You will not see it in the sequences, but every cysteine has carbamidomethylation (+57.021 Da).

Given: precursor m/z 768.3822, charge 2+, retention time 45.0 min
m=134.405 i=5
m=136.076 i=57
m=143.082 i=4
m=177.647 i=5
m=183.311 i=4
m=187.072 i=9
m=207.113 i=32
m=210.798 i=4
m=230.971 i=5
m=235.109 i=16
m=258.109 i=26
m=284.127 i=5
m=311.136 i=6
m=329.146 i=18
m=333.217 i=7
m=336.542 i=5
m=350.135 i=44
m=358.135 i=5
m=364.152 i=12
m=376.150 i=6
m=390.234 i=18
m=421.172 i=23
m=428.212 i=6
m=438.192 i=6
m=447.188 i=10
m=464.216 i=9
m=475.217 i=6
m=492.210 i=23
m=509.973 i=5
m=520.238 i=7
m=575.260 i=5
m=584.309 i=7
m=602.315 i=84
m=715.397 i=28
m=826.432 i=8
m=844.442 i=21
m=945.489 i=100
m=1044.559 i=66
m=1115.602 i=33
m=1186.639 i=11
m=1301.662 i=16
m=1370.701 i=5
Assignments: 136.076: Imm-Y, 143.082: internal-AA, 187.072: internal-AD, 207.113: a2+, 235.109: b2+, 258.109: internal-ADA, 329.146: internal-ADAA, 333.217: y3+, 350.135: b3+, 390.234: y4+, 421.172: b4+, 464.216: a5+, 492.210: b5+, 584.309: y6-H2O+, 602.315: y6+, 715.397: y7+, 826.432: y8-H2O+, 844.442: y8+, 945.489: y9+, 1044.559: y10+, 1115.602: y11+, 1186.639: y12+, 1301.662: y13+
Putative IDs:
- YADAAVTELPDGSVK	very high, 99%
PTMs: none
Formula: C67H106N16O25
Theoretical neutral mass: 1534.7515 Da
Mass error: -1.1 ppm
Matched intensity: 85%
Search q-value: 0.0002
Organism: Aspergillus oryzae
Neutral mass: 1534.750 Da

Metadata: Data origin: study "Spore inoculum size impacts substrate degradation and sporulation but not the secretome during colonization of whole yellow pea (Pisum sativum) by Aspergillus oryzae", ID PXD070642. Species listed for the study: Lathyrus oleraceus and Aspergillus oryzae RIB40. Sample conditions: material: aqueous extract of colonized pea; time: 7 days; medium: whole yellow pea (solid-state fermentation). Protease: trypsin. The measurements were made on Orbitrap Exploris 480.